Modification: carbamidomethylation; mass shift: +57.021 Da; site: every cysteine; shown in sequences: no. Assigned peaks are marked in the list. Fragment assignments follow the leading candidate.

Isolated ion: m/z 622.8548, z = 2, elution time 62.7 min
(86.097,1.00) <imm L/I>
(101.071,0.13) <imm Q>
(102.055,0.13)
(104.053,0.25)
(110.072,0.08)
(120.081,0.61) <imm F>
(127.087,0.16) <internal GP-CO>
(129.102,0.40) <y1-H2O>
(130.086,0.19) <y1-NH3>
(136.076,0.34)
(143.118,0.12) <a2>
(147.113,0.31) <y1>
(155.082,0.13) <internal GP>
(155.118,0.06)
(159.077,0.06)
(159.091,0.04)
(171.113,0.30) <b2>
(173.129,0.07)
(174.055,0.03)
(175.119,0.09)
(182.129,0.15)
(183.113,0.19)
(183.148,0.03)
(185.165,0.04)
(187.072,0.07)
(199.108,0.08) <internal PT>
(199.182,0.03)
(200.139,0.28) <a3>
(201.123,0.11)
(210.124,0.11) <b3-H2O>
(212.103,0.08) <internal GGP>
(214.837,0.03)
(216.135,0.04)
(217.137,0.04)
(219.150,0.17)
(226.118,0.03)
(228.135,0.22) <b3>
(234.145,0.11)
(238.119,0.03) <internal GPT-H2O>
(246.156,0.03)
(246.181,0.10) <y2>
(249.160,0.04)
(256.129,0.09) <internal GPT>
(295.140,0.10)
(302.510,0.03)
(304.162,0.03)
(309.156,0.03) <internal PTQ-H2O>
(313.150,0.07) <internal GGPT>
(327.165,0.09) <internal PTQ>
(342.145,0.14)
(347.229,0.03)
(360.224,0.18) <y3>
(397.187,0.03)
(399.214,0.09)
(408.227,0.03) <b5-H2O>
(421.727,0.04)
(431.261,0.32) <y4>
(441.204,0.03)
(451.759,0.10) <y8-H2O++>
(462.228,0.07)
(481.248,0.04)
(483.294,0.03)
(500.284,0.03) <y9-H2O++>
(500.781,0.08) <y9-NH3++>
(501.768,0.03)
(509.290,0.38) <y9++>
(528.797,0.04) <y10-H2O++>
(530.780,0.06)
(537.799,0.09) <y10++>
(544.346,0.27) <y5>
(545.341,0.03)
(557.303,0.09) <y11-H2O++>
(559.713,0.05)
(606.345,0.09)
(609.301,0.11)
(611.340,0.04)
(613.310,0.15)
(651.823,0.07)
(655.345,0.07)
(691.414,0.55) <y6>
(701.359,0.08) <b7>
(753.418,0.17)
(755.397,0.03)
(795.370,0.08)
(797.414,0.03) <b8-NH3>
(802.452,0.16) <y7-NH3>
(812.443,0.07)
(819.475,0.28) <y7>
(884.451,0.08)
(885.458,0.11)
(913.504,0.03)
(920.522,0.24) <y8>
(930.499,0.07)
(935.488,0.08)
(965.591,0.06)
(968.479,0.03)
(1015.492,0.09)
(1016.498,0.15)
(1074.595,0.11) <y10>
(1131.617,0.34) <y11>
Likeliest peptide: IGGPTQFLANVK
Assignment confidence: confident, 99%
Could also be: none found
Modifications: none
Precursor mass error: +2.1 ppm
Cleavages seen: 11 of 11
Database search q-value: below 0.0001
Source protein: Uncharacterized protein (100115831, A0A7M7H1W5)
Organism: Nasonia vitripennis

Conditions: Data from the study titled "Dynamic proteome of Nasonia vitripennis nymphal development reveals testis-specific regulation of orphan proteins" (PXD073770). Source organism: Nasonia vitripennis. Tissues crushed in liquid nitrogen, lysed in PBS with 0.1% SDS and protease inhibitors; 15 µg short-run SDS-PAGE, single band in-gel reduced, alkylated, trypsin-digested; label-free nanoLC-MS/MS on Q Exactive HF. Peptides were generated by digestion with trypsin. Run on Q Exactive HF.